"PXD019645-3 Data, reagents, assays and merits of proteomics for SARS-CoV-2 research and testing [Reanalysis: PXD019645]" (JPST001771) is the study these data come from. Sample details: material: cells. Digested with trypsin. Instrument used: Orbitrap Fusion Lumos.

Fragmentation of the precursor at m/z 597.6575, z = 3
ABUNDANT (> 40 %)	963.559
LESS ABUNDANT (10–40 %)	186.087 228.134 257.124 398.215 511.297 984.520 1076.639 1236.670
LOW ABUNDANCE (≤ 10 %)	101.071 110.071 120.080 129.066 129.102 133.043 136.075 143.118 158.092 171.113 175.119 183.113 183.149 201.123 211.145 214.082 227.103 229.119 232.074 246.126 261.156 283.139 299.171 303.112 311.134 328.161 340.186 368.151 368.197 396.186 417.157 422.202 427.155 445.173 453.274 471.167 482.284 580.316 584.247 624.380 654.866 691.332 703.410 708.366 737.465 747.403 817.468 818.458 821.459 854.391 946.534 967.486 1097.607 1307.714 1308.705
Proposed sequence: GAVANAAC[Carbamidomethyl]LPELILHNK [confident, 99%]
Modified residues: carbamidomethylation on C8
Chemical formula: C78H131N23O23S
Monoisotopic mass: 1789.9509 Da
Mass error: -0.1 ppm
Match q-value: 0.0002
Precursor neutral mass: 1789.951 Da
Peak assignments: y2 +NK 261.156, y3 +H 398.215, y4 +L 511.297, y5 +I 624.380, y6 +L 737.465, y8 +PE 963.559, y8++ 482.284, y9 +L 1076.639, y10 +C[Carbamidomethyl] 1236.670, y11 +A 1307.714, b2 +GA 129.066, b3 +V 228.134, b4 +A 299.171, y1-H2O 129.102, y8-NH3 946.534, b5-NH3 396.186, a2 101.071, int AV-CO 143.118, int AN-CO 158.092, int AV 171.113, int LP-CO 183.149, int AN 186.087, int LP 211.145, int PE 227.103, int AC[Carbamidomethyl] 232.074, int ANA 257.124, int AAC[Carbamidomethyl] 303.112, int ANAA 328.161, int LPE 340.186, int NAAC[Carbamidomethyl] 417.157, int PELILH 703.410, immonium H 110.071, immonium C(cam) 133.043